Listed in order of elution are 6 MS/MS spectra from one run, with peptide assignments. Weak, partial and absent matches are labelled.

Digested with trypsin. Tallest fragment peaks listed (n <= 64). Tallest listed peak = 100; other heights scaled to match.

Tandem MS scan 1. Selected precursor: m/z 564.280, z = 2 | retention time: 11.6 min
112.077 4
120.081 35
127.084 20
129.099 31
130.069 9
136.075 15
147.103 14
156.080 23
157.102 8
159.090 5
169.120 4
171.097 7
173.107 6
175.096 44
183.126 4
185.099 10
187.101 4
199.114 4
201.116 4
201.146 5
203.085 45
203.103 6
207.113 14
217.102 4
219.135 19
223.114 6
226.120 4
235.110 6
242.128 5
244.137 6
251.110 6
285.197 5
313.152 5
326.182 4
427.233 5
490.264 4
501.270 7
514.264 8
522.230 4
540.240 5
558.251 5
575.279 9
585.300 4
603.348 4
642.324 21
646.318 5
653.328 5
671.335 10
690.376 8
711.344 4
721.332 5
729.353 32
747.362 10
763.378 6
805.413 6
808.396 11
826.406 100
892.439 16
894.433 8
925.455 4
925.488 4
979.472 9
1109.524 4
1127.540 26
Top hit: AMVPSGASTGIH
Conf.: high
Also possible: none
Elemental formula: C47H78N14O16S | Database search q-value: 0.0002
Annotated peaks: 326.182 y3; 427.233 y4; 514.264 y5; 585.300 y6; 642.324 y7; 729.353 y8; 826.406 y9; 925.488 y10; 203.085 b2; 711.344 y8-H2O; 808.396 y9-H2O; 313.152 internal PSGA

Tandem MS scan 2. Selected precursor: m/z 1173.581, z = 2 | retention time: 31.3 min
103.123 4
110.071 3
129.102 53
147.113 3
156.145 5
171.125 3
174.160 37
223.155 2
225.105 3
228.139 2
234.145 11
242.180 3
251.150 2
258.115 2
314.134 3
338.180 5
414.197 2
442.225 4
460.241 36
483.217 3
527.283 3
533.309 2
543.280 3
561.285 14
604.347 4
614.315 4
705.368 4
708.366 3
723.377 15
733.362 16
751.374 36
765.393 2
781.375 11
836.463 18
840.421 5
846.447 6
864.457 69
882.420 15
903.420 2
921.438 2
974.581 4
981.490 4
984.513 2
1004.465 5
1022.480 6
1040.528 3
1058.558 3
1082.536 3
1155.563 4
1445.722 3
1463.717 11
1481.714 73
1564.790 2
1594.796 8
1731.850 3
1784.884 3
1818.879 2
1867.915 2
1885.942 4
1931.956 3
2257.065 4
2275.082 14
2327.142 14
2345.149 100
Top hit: GVAADLSHIPTNSTVTGYTPESK via the M+1 peak
Conf.: high
Also possible: none
Elemental formula: C101H161N27O37 | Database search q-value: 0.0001
Annotated peaks: 147.113 y1; 234.145 y2; 460.241 y4; 561.285 y5; 781.375 y7; 882.420 y8; 981.490 y9; 1082.536 y10; 1481.714 y14; 1594.796 y15; 1731.850 y16; 1818.879 y17; 1931.956 y18; 414.197 b5; 527.283 b6; 614.315 b7; 751.374 b8; 864.457 b9; 1564.790 b16; 1784.884 b18; 1885.942 b19; 442.225 y4-H2O; 543.280 y5-H2O; 733.362 b8-H2O; 846.447 b9-H2O; 723.377 b15-H2O^2+; 1867.915 b19-H2O; 129.102 a2; 836.463 a9; 2345.149 prec; 223.155 internal HI-CO; 251.150 internal HI; 314.134 internal PES; 338.180 internal LSH; 110.071 imm H

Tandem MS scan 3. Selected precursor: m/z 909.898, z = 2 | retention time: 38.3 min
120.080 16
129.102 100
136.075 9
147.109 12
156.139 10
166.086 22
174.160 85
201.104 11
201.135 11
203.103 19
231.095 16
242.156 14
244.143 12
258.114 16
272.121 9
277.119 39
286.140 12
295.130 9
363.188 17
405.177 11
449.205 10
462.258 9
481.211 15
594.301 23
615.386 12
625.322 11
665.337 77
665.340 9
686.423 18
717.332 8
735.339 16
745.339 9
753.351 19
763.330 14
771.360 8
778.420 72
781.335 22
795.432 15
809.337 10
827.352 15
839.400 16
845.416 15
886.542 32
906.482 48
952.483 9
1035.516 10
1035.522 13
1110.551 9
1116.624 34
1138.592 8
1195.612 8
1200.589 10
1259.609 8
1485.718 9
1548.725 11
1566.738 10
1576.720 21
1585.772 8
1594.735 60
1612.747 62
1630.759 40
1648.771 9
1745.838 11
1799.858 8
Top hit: MSASDDTSAIFMTDTPK via the M+1 peak
Conf.: low
Also possible: none
Annotated peaks: 839.400 y7; 952.483 y8; 1110.551 y10; 129.102 y1-H2O; 120.080 imm F

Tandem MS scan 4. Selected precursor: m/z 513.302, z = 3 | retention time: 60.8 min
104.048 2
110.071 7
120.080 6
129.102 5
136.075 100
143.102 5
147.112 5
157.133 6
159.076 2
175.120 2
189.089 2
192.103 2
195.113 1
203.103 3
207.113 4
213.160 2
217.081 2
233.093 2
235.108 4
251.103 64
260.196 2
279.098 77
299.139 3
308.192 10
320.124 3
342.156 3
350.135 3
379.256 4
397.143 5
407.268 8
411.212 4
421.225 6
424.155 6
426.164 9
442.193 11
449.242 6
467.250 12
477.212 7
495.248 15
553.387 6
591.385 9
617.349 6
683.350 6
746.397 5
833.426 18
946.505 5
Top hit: LAPPLVISEEDLLK via the M+1 peak
Conf.: fairly high
Also possible: none
Elemental formula: C71H121N15O22 | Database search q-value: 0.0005
Annotated peaks: 147.112 y1; 260.196 y2; 617.349 y5; 746.397 y6; 833.426 y7; 946.505 y8; 591.385 b6; 129.102 y1-H2O; 157.133 a2

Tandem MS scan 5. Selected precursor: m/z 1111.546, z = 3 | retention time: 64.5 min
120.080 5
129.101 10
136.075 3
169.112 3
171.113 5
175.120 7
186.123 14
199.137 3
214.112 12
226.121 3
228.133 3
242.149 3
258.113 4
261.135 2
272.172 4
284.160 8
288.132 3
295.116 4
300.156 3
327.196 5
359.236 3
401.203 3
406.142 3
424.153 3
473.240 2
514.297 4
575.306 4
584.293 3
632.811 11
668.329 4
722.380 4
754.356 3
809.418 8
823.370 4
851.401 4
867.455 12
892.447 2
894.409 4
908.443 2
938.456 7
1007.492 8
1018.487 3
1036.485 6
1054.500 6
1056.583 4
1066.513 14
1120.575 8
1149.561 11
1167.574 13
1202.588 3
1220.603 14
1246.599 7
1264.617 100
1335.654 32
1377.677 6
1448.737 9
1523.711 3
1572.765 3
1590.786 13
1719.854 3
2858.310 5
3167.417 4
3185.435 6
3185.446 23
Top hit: DGKPVSAFHDIPLYADEAN(+0.98)GIFNM(+15.99)VVEIPR via the M+1 peak
Conf.: medium
Also possible: DGKPVSAFHDIPLYADEANGIFNM(+15.99)VVEIPR via the M+2 peak (very low)
Either deamidation, or the instrument picked a heavier isotope.
Annotated peaks, assuming the first: 175.120 y1; 272.172 y2; 514.297 y4; 1120.575 y9; 584.293 b6; 1054.500 b10; 1167.574 b11; 1264.617 b12; 632.811 b12^2+; 1056.583 y9-CH4SO; 1036.485 b10-H2O; 1149.561 b11-H2O; 1246.599 b12-H2O; 284.160 internal PVS; 120.080 imm F; 136.075 imm Y

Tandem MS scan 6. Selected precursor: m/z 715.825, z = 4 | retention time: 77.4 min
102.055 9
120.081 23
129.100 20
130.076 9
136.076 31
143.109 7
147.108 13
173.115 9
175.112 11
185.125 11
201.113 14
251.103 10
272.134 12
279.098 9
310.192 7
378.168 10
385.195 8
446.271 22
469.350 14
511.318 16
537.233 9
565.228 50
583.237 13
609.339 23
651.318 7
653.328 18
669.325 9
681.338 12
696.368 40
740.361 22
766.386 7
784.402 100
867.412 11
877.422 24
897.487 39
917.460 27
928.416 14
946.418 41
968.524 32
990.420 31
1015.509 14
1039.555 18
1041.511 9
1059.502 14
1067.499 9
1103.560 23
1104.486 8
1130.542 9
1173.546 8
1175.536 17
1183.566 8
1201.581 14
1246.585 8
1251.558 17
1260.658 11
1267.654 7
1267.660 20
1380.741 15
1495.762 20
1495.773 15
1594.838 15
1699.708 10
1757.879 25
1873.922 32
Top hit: YPIVSIEDPFAEDDW(+15.99)EAWSHFYK
Conf.: very low
Also possible: YPIVSIEDP(+15.99)FAEDDWEAWSHFYK (very low)
Positional isomers that this scan does not fully resolve.
Annotated peaks, assuming the first: 681.338 y5; 867.412 y6; 1067.499 y8; 1699.708 y13; 917.460 b8; 1251.558 y9-H2O; 102.055 imm E; 120.081 imm F; 136.076 imm Y